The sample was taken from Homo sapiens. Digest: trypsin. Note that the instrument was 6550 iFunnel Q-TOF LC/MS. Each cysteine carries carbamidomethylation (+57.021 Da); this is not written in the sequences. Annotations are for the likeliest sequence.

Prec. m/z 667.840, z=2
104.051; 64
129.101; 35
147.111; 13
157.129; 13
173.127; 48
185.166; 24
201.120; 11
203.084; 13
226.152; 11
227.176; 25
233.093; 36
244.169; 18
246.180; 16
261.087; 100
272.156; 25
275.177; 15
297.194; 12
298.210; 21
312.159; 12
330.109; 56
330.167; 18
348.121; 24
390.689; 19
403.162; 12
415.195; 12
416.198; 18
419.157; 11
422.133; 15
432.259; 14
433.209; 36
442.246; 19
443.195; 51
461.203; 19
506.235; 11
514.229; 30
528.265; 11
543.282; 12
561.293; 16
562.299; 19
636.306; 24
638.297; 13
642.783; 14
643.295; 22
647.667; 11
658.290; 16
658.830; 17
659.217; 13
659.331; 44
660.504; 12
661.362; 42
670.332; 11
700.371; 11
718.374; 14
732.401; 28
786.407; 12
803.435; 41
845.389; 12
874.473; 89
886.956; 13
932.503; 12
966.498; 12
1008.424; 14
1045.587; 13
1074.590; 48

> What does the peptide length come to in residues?
12 residues long.

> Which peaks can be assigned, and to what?
147.111 -> y1; 246.180 -> y2; 432.259 -> y3; 661.362 -> y5; 732.401 -> y6; 803.435 -> y7; 874.473 -> y8; 1074.590 -> y10; 261.087 -> b2; 348.121 -> b3; 461.203 -> b4; 129.101 -> y1-H2O; 786.407 -> y7-NH3; 330.109 -> b3-H2O; 443.195 -> b4-H2O; 514.229 -> b5-H2O; 233.093 -> a2; 433.209 -> a4; 658.830 -> precursor-H2O^2+; 659.331 -> precursor-NH3^2+; 173.127 -> SI-CO internal; 201.120 -> SI internal; 272.156 -> SIA internal; 104.051 -> imm(M)

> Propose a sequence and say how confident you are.
MESIAAATQWVK (prob. 0.99)

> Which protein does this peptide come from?
17-beta-hydroxysteroid dehydrogenase type 6 (HSD17B6, O14756), residues 87 to 98.

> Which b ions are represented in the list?
b2, b3 and b4.